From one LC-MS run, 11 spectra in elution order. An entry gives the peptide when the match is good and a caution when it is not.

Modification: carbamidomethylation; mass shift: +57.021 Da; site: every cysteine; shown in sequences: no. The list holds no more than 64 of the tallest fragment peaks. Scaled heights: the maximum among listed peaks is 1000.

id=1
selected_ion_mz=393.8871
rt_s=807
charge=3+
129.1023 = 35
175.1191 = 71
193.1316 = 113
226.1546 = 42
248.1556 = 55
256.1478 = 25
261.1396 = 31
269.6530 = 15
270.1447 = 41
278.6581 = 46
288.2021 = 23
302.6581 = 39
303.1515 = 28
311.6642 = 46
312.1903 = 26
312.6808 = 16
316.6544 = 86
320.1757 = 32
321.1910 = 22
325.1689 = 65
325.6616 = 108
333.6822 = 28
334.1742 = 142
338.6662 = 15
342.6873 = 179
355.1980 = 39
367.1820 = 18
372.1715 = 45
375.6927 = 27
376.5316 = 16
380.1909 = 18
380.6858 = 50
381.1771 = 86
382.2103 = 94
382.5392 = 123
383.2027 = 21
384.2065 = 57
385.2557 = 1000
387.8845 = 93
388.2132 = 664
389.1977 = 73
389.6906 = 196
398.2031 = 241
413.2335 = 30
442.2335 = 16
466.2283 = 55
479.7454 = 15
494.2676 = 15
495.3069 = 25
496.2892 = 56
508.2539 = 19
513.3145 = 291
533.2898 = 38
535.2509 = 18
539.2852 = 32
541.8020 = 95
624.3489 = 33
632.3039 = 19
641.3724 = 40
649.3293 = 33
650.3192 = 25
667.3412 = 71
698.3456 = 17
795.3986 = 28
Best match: PKEPSQQPIR (confidence 99%)
Mods: none
Measured neutral mass: 1178.639 Da
Identified fragments: 175.1191 = y1+ | 288.2021 = y2+ | 385.2557 = y3+ | 193.1316 = y3++ | 513.3145 = y4+ | 641.3724 = y5+ | 321.1910 = y5++ | 413.2335 = y7++ | 541.8020 = y9++ | 226.1546 = b2+ | 355.1980 = b3+ | 539.2852 = b5+ | 270.1447 = b5++ | 667.3412 = b6+ | 334.1742 = b6++ | 795.3986 = b7+ | 398.2031 = b7++ | 495.3069 = y4-H2O+ | 496.2892 = y4-NH3+ | 624.3489 = y5-NH3+ | 312.6808 = y5-NH3++ | 533.2898 = y9-NH3++ | 261.1396 = b5-H2O++ | 649.3293 = b6-H2O+ | 650.3192 = b6-NH3+ | 325.1689 = b6-H2O++ | 325.6616 = b6-NH3++ | 389.1977 = b7-H2O++ | 389.6906 = b7-NH3++ | 494.2676 = b9-H2O++ | 387.8845 = p-H2O+++ | 388.2132 = p-NH3+++

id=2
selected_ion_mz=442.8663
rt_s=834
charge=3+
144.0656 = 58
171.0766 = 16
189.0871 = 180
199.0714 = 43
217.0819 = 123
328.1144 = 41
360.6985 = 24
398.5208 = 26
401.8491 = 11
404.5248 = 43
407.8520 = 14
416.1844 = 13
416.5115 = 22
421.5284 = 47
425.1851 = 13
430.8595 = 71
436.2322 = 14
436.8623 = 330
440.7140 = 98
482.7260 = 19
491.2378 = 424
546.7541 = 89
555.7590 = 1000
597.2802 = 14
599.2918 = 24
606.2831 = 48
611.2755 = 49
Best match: DTETCRQNFR (confidence 99%)
Mods: only the fixed ones
Measured neutral mass: 1325.577 Da
Identified fragments: 436.2322 = y3+ | 360.6985 = y5++ | 440.7140 = y6++ | 491.2378 = y7++ | 555.7590 = y8++ | 606.2831 = y9++ | 404.5248 = y9+++ | 217.0819 = b2+ | 482.7260 = y7-NH3++ | 546.7541 = y8-H2O++ | 597.2802 = y9-H2O++ | 199.0714 = b2-H2O+ | 328.1144 = b3-H2O+ | 189.0871 = a2+ | 436.8623 = p-H2O+++

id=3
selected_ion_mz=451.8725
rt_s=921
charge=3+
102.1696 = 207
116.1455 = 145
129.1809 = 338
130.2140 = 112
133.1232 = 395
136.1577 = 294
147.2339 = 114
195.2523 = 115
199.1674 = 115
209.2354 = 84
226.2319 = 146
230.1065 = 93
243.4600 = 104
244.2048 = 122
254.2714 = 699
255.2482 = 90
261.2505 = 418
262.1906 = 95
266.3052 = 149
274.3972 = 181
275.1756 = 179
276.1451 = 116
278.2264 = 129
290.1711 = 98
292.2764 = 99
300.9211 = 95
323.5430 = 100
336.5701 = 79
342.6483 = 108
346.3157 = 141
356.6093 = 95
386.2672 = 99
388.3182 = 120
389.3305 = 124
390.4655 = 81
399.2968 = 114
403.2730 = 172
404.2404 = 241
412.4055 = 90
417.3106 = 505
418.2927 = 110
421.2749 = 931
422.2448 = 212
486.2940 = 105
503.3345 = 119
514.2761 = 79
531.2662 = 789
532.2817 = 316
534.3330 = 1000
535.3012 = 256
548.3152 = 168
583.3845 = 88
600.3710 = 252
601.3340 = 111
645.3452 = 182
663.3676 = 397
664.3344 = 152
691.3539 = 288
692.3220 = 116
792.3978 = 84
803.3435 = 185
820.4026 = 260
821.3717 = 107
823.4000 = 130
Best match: RPYNCEICNK (confidence 60%) / something unlisted (confidence 40%)
Measured neutral mass: 1352.596 Da
Identified fragments: 531.2662 = b4+

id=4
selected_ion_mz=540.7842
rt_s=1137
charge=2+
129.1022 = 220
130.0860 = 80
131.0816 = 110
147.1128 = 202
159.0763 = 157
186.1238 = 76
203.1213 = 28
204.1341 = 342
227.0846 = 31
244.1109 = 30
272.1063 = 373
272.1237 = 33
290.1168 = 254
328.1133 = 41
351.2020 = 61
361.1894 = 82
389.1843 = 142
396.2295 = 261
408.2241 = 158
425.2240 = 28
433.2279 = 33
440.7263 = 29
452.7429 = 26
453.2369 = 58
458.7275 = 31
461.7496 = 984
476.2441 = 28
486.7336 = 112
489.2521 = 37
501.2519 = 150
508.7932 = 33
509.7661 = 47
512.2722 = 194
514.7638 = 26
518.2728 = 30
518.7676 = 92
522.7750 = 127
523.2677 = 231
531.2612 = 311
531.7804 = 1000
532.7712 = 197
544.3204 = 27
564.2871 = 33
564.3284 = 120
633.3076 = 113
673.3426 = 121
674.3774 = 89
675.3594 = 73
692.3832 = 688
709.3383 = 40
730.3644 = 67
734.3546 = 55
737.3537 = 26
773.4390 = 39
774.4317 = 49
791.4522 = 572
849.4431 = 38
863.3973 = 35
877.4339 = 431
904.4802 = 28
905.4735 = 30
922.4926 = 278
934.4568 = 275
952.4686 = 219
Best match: GTMVQRGFGK (confidence 99%)
Mods: none
Measured neutral mass: 1079.554 Da
Identified fragments: 147.1128 = y1+ | 204.1341 = y2+ | 351.2020 = y3+ | 408.2241 = y4+ | 564.3284 = y5+ | 692.3832 = y6+ | 791.4522 = y7+ | 396.2295 = y7++ | 922.4926 = y8+ | 461.7496 = y8++ | 512.2722 = y9++ | 159.0763 = b2+ | 290.1168 = b3+ | 389.1843 = b4+ | 673.3426 = b6+ | 730.3644 = b7+ | 877.4339 = b8+ | 934.4568 = b9+ | 129.1022 = y1-H2O+ | 130.0860 = y1-NH3+ | 186.1238 = y2-H2O+ | 675.3594 = y6-NH3+ | 774.4317 = y7-NH3+ | 905.4735 = y8-NH3+ | 453.2369 = y8-NH3++ | 272.1063 = b3-H2O+ | 458.7275 = b9-H2O++ | 131.0816 = a2+ | 361.1894 = a4+ | 849.4431 = a8+ | 531.7804 = p-H2O++

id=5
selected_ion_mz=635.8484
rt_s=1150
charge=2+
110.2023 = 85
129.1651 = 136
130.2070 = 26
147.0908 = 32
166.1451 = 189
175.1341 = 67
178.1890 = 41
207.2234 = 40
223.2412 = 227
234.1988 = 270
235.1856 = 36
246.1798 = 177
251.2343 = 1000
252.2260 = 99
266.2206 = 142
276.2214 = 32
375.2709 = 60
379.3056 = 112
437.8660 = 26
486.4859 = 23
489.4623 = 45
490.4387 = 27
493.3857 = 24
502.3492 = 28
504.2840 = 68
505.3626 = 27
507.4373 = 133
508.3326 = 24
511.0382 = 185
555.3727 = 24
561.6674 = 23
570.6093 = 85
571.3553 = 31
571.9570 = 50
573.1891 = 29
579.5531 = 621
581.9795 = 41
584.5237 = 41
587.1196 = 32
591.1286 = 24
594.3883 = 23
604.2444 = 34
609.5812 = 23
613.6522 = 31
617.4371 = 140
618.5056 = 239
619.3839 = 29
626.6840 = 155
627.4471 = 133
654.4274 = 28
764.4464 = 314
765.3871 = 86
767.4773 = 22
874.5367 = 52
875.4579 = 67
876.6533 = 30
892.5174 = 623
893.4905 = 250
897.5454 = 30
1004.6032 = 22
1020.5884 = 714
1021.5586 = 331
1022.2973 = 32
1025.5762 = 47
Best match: LHKQFLEEAR (confidence 60%) / something unlisted (confidence 40%)
Measured neutral mass: 1269.682 Da
Identified fragments: -

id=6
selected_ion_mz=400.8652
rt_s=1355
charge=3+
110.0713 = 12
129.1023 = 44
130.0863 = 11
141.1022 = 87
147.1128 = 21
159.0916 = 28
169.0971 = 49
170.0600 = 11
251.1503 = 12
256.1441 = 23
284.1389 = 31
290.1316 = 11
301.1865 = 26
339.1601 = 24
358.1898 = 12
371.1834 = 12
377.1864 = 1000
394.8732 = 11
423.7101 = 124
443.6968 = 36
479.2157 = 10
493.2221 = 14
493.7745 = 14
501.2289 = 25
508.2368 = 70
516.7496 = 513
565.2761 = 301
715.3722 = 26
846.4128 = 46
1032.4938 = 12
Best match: APWMEREGPK (confidence 99%)
Mods: none
Measured neutral mass: 1199.574 Da
Identified fragments: 147.1128 = y1+ | 301.1865 = y3+ | 715.3722 = y6+ | 358.1898 = y6++ | 846.4128 = y7+ | 423.7101 = y7++ | 1032.4938 = y8+ | 516.7496 = y8++ | 565.2761 = y9++ | 377.1864 = y9+++ | 169.0971 = b2+ | 479.2157 = b8++ | 129.1023 = y1-H2O+ | 130.0863 = y1-NH3+ | 508.2368 = y8-NH3++ | 141.1022 = a2+ | 256.1441 = PW-CO internal | 284.1389 = PW internal | 159.0916 = immonium W

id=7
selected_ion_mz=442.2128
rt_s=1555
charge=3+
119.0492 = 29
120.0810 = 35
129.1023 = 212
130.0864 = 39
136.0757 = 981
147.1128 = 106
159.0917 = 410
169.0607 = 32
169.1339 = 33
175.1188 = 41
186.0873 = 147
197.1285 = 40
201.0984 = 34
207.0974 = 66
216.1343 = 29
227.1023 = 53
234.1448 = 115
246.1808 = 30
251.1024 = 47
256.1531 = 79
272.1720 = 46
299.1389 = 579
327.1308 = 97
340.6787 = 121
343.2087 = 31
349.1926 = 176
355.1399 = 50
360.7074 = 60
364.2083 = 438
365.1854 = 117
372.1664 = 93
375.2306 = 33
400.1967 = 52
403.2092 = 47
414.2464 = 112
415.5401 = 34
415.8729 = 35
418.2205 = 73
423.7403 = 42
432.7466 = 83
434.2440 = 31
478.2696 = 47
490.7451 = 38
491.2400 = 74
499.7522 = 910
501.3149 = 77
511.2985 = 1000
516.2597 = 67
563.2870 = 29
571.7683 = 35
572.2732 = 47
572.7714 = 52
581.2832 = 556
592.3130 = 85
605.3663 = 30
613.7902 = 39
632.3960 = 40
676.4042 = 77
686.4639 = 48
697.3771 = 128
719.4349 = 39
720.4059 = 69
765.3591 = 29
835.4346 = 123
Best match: YYYDKNIMSK (confidence 99%)
Mods: none
Measured neutral mass: 1323.617 Da
Identified fragments: 147.1128 = y1+ | 234.1448 = y2+ | 365.1854 = y3+ | 478.2696 = y4+ | 592.3130 = y5+ | 720.4059 = y6+ | 360.7074 = y6++ | 835.4346 = y7+ | 418.2205 = y7++ | 499.7522 = y8++ | 581.2832 = y9++ | 327.1308 = b2+ | 129.1023 = y1-H2O+ | 130.0864 = y1-NH3+ | 216.1343 = y2-H2O+ | 490.7451 = y8-H2O++ | 491.2400 = y8-NH3++ | 572.2732 = y9-H2O++ | 572.7714 = y9-NH3++ | 299.1389 = a2+ | 136.0757 = immonium Y

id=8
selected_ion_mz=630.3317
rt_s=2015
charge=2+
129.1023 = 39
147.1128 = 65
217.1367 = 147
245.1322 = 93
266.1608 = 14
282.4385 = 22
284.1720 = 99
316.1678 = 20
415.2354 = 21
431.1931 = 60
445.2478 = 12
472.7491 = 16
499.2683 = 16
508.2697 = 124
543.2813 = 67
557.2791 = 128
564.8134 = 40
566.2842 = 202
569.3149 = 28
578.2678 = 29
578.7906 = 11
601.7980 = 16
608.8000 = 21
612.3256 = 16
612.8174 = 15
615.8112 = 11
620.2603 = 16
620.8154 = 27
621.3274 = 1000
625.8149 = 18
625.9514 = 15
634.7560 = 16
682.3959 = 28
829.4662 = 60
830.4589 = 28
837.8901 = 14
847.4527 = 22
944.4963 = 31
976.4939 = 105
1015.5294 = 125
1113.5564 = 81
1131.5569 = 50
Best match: MIADFLREHK (confidence 99%)
Mods: none
Measured neutral mass: 1258.649 Da
Identified fragments: 147.1128 = y1+ | 284.1720 = y2+ | 569.3149 = y4+ | 682.3959 = y5+ | 829.4662 = y6+ | 415.2354 = y6++ | 944.4963 = y7+ | 472.7491 = y7++ | 1015.5294 = y8+ | 508.2697 = y8++ | 564.8134 = y9++ | 245.1322 = b2+ | 316.1678 = b3+ | 431.1931 = b4+ | 578.2678 = b5+ | 847.4527 = b7+ | 976.4939 = b8+ | 1113.5564 = b9+ | 557.2791 = b9++ | 129.1023 = y1-H2O+ | 266.1608 = y2-H2O+ | 499.2683 = y8-H2O++ | 217.1367 = a2+ | 621.3274 = p-H2O++

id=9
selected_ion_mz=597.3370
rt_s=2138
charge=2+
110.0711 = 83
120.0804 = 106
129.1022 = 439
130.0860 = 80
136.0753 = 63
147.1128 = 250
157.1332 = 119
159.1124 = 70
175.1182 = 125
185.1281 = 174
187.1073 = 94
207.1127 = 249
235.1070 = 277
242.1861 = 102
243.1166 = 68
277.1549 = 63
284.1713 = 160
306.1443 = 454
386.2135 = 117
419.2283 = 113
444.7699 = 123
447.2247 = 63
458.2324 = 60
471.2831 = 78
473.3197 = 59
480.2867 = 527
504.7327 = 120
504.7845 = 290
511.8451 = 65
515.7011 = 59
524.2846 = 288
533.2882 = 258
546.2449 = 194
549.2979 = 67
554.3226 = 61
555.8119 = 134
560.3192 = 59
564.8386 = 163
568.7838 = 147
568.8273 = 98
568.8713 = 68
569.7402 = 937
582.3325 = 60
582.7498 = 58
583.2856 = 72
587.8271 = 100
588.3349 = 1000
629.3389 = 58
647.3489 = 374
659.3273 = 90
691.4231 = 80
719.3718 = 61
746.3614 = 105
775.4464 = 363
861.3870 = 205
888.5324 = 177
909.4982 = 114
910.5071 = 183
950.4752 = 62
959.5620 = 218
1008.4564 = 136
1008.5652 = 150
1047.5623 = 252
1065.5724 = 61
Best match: SFALKSYLHK (confidence 99%)
Mods: none
Measured neutral mass: 1192.659 Da
Identified fragments: 147.1128 = y1+ | 284.1713 = y2+ | 560.3192 = y4+ | 647.3489 = y5+ | 775.4464 = y6+ | 888.5324 = y7+ | 444.7699 = y7++ | 959.5620 = y8+ | 480.2867 = y8++ | 235.1070 = b2+ | 306.1443 = b3+ | 419.2283 = b4+ | 910.5071 = b8+ | 1047.5623 = b9+ | 524.2846 = b9++ | 129.1022 = y1-H2O+ | 130.0860 = y1-NH3+ | 629.3389 = y5-H2O+ | 471.2831 = y8-H2O++ | 207.1127 = a2+ | 588.3349 = p-H2O++ | 157.1332 = AL-CO internal | 185.1281 = AL internal | 242.1861 = LK internal | 277.1549 = YL internal | 110.0711 = immonium H | 120.0804 = immonium F | 136.0753 = immonium Y

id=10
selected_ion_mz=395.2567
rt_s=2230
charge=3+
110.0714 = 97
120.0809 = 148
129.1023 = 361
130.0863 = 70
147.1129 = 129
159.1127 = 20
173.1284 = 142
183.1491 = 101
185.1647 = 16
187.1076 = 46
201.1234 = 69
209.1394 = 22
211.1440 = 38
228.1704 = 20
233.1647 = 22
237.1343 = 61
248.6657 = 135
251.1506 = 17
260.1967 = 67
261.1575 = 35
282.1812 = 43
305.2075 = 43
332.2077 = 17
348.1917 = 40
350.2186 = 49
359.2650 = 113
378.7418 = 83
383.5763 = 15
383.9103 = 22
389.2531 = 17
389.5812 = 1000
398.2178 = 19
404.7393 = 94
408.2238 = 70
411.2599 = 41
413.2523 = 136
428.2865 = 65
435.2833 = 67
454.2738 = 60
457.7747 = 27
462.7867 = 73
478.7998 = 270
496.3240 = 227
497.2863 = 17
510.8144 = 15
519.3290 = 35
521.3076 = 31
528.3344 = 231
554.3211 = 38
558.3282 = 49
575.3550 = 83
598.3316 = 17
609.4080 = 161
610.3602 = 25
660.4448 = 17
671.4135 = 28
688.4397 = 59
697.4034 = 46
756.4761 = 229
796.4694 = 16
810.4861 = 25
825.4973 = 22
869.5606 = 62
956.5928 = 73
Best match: KVSLFLHVLK (confidence 99%)
Mods: none
Measured neutral mass: 1182.748 Da
Identified fragments: 147.1129 = y1+ | 260.1967 = y2+ | 359.2650 = y3+ | 496.3240 = y4+ | 248.6657 = y4++ | 609.4080 = y5+ | 305.2075 = y5++ | 756.4761 = y6+ | 378.7418 = y6++ | 869.5606 = y7+ | 435.2833 = y7++ | 956.5928 = y8+ | 478.7998 = y8++ | 528.3344 = y9++ | 228.1704 = b2+ | 428.2865 = b4+ | 575.3550 = b5+ | 688.4397 = b6+ | 825.4973 = b7+ | 413.2523 = b7++ | 462.7867 = b8++ | 519.3290 = b9++ | 129.1023 = y1-H2O+ | 130.0863 = y1-NH3+ | 211.1440 = b2-NH3+ | 411.2599 = b4-NH3+ | 558.3282 = b5-NH3+ | 671.4135 = b6-NH3+ | 404.7393 = b7-NH3++ | 454.2738 = b8-NH3++ | 510.8144 = b9-NH3++ | 660.4448 = a6+ | 389.2531 = p-H2O+++ | 389.5812 = p-NH3+++ | 159.1127 = VS-CO internal | 173.1284 = SL-CO internal | 187.1076 = VS internal | 201.1234 = SL internal | 209.1394 = HV-CO internal | 233.1647 = LF-CO internal | 237.1343 = HV internal | 251.1506 = LH internal | 261.1575 = LF internal | 348.1917 = SLF internal | 350.2186 = LHV internal | 398.2178 = FLH internal | 497.2863 = FLHV internal | 110.0714 = immonium H | 120.0809 = immonium F

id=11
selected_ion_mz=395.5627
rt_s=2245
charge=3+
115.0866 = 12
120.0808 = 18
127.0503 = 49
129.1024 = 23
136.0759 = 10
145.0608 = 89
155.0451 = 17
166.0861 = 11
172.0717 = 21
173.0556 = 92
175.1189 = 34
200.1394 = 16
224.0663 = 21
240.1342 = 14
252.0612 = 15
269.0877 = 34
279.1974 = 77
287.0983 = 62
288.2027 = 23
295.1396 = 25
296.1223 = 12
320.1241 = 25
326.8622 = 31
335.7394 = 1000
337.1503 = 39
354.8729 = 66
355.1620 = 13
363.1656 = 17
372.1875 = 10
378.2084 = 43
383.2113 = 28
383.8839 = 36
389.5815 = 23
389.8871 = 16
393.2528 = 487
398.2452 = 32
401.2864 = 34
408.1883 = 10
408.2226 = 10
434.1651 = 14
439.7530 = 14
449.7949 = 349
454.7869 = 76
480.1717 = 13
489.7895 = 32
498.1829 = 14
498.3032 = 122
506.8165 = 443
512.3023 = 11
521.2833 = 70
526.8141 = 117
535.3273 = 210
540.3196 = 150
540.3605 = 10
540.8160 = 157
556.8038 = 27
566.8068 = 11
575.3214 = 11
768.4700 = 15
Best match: DGNIDIRILR (confidence 99%)
Mods: none
Measured neutral mass: 1183.666 Da
Identified fragments: 175.1189 = y1+ | 288.2027 = y2+ | 401.2864 = y3+ | 279.1974 = y4++ | 335.7394 = y5++ | 393.2528 = y6++ | 449.7949 = y7++ | 506.8165 = y8++ | 535.3273 = y9++ | 173.0556 = b2+ | 287.0983 = b3+ | 540.3605 = y4-NH3+ | 768.4700 = y6-NH3+ | 498.3032 = y8-NH3++ | 526.8141 = y9-NH3++ | 155.0451 = b2-H2O+ | 269.0877 = b3-H2O+ | 498.1829 = b5-NH3+ | 145.0608 = a2+ | 389.8871 = p-NH3+++ | 172.0717 = GN internal

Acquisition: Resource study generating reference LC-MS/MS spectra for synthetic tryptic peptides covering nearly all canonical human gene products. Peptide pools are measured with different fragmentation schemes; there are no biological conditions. The data were collected using HCD fragmentation. Source: synthetic peptides.